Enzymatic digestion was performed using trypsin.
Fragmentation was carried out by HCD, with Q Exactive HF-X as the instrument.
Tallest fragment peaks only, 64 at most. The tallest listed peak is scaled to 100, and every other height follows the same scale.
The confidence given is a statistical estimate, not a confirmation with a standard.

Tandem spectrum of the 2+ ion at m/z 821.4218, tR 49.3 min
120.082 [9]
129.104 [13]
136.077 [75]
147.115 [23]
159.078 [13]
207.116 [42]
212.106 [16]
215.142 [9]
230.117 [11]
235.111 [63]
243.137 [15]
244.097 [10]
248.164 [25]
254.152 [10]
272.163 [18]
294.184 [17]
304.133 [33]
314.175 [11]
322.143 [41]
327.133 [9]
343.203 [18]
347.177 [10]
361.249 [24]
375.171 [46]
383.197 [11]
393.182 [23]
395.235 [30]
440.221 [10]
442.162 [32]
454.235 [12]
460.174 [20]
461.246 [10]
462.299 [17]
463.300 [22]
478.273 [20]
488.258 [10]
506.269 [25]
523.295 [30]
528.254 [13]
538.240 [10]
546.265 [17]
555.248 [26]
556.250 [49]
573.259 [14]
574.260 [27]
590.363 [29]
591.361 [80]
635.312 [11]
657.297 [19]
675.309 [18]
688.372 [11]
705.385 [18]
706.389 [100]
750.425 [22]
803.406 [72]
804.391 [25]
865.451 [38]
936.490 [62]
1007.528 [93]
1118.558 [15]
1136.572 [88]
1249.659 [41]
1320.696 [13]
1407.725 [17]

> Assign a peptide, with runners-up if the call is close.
{"YASALEAADNIQTFK": 0.99}

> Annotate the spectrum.
147.115 (y1); 294.184 (y2); 395.235 (y3); 523.295 (y4); 750.425 (y6); 865.451 (y7); 936.490 (y8); 1007.528 (y9); 1136.572 (y10); 1249.659 (y11); 1320.696 (y12); 1407.725 (y13); 235.111 (b2); 322.143 (b3); 393.182 (b4); 506.269 (b5); 635.312 (b6); 129.104 (y1-H2O); 1118.558 (y10-H2O); 304.133 (b3-H2O); 375.171 (b4-H2O); 488.258 (b5-H2O); 207.116 (a2); 478.273 (a5); 159.078 (internal AS); 212.106 (internal QT-H2O); 215.142 (internal LE-CO); 230.117 (internal QT); 243.137 (internal LE); 254.152 (internal SAL-H2O); 272.163 (internal SAL); 314.175 (internal ALE); 343.203 (internal IQT); 120.082 (Imm-F); 136.077 (Imm-Y)

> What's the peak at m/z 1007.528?
What appears at m/z 1007.528 is y9, namely the last 9 residues (AADNIQTFK), charge 1+.